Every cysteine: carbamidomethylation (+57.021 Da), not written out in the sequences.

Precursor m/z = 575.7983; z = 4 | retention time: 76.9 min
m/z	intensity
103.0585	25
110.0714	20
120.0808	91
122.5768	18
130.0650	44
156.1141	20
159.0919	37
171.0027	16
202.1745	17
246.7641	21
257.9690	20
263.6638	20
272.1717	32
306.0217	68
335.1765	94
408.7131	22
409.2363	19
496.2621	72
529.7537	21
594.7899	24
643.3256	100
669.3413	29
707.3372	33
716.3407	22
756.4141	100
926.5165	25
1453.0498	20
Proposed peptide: IRFHDFLGDSWGILFSHPR (99%)
Elemental formula: C109H154N30O26 | Matched intensity: 70% | Bond coverage: 10 of 18 | Protein: Peroxiredoxin-6 (PRDX6, P30041) | Precursor neutral mass: 2299.164 Da
Identified fragments:
- 110.0714: immonium H
- 120.0808: immonium F
- 159.0919: immonium W
- 272.1717: y2
- 335.1765: b5++
- 408.7131: b6++
- 409.2363: y3
- 496.2621: y4
- 594.7899: b10++
- 643.3256: y5
- 669.3413: b5
- 707.3372: b12-H2O++
- 716.3407: b12++
- 756.4141: y6
- 926.5165: y8

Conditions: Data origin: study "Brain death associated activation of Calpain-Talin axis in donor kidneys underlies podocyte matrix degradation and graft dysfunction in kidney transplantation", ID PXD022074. The sample analysed here came from Homo sapiens. Sample conditions: run type: fraction series; material: kidney cortex biopsy, pooled; fraction: gel slice 19. Digestion enzyme: trypsin. The mass spectrometer was Q Exactive HF.